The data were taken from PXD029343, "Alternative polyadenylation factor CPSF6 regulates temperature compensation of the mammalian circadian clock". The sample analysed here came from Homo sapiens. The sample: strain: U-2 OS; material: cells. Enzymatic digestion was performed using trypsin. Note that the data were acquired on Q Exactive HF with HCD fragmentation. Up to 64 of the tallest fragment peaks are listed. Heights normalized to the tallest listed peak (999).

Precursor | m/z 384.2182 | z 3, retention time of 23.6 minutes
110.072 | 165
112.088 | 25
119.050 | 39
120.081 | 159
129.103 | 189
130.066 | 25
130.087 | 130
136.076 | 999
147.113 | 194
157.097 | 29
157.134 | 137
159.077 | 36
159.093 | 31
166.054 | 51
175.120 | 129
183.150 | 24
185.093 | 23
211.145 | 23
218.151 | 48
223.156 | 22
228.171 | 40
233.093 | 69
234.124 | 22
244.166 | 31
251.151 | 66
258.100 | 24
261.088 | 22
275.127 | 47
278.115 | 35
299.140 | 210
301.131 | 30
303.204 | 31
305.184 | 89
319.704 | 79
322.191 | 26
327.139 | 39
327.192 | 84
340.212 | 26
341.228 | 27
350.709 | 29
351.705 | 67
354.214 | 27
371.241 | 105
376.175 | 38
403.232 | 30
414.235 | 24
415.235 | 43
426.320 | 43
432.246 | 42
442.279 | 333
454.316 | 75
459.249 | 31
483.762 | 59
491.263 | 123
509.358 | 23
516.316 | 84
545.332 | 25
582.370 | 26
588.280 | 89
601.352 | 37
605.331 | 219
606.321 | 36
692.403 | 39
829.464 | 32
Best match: AIHHFIEGVK, probability 99%
PTMs: none
Molecular formula: C54H83N15O13
Monoisotopic mass: 1149.6295 Da
Error: +2.9 ppm
Bonds covered: 7 of 9
Protein match: Interferon-induced protein with tetratricopeptide repeats 2 (IFIT2, P09913)
Protein's organism: Homo sapiens
Precursor neutral mass: 1149.633 Da
Interpreted peaks:
110.072 | 165 "imm. H"
112.088 | 25 "unknown"
119.050 | 39 "unknown"
120.081 | 159 "imm. F"
129.103 | 189 "y1-18"
130.066 | 25 "unknown"
130.087 | 130 "y1-17"
136.076 | 999 "unknown"
147.113 | 194 "y1"
157.097 | 29 "unknown"
157.134 | 137 "a2"
159.077 | 36 "unknown"
159.093 | 31 "unknown"
166.054 | 51 "unknown"
175.120 | 129 "unknown"
183.150 | 24 "unknown"
185.093 | 23 "unknown"
211.145 | 23 "unknown"
218.151 | 48 "unknown"
223.156 | 22 "unknown"
228.171 | 40 "y2-18"
233.093 | 69 "unknown"
234.124 | 22 "unknown"
244.166 | 31 "unknown"
251.151 | 66 "unknown"
258.100 | 24 "unknown"
261.088 | 22 "unknown"
275.127 | 47 "unknown"
278.115 | 35 "unknown"
299.140 | 210 "unknown"
301.131 | 30 "unknown"
303.204 | 31 "y3"
305.184 | 89 "unknown"
319.704 | 79 "unknown"
322.191 | 26 "b3"
327.139 | 39 "unknown"
327.192 | 84 "unknown"
340.212 | 26 "unknown"
341.228 | 27 "unknown"
350.709 | 29 "unknown"
351.705 | 67 "unknown"
354.214 | 27 "unknown"
371.241 | 105 "unknown"
376.175 | 38 "unknown"
403.232 | 30 "unknown"
414.235 | 24 "y4-18"
415.235 | 43 "y7^2+"
426.320 | 43 "unknown"
432.246 | 42 "y4"
442.279 | 333 "unknown"
454.316 | 75 "unknown"
459.249 | 31 "b4"
483.762 | 59 "y8^2+"
491.263 | 123 "unknown"
509.358 | 23 "unknown"
516.316 | 84 "unknown"
545.332 | 25 "y5"
582.370 | 26 "unknown"
588.280 | 89 "unknown"
601.352 | 37 "unknown"
605.331 | 219 "unknown"
606.321 | 36 "b5"
692.403 | 39 "y6"
829.464 | 32 "y7"